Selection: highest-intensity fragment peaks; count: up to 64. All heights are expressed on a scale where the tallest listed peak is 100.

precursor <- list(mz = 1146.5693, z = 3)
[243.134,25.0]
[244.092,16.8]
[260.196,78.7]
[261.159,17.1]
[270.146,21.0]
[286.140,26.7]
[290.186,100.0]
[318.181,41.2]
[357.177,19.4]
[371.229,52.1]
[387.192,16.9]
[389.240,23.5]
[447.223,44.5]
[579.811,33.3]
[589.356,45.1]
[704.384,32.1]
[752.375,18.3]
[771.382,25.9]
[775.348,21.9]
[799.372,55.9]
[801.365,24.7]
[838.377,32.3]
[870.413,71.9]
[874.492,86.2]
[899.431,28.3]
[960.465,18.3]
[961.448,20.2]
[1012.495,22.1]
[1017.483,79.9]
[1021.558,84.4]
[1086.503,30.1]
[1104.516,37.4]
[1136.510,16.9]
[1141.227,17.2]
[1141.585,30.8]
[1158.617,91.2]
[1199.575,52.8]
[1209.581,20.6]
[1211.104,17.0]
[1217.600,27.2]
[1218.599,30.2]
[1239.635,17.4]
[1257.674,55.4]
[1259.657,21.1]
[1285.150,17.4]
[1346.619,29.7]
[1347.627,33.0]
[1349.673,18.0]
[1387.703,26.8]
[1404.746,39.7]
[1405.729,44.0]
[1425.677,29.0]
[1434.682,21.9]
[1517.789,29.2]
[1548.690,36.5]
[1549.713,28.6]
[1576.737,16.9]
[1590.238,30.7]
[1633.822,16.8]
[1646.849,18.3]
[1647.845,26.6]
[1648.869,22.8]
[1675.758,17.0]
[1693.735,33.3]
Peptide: [Carbamidomethyl]-IFETNHAFSIESDSGVELFVHFGIDTVELK
Confidence: 70%
Precursor neutral mass: 3436.686 Da
Labelled peaks: 260.196: y2, 389.240: y3, 589.356: y5, 704.384: y6, 874.492: y8, 1021.558: y9, 1158.617: y10, 579.811: y10++, 1257.674: y11, 1404.746: y12, 1211.104: y22++, 318.181: b2, 447.223: b3, 799.372: b6, 870.413: b7, 1017.483: b8, 1104.516: b9, 1217.600: b10, 1346.619: b11, 1548.690: b13, 371.229: y3-H2O, 1141.585: y10-NH3, 1387.703: y12-NH3, 1086.503: b9-H2O, 1199.575: b10-H2O, 838.377: b15-NH3++, 290.186: a2, 771.382: a6, 243.134: int(IE), 261.159: int(LF), 286.140: int(GVE), 1218.599: b10 isotope, 1347.627: b11 isotope

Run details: The sample analysed here came from Escherichia coli. enzyme=trypsin. MS instrument: Q Exactive | fragmentation: HCD.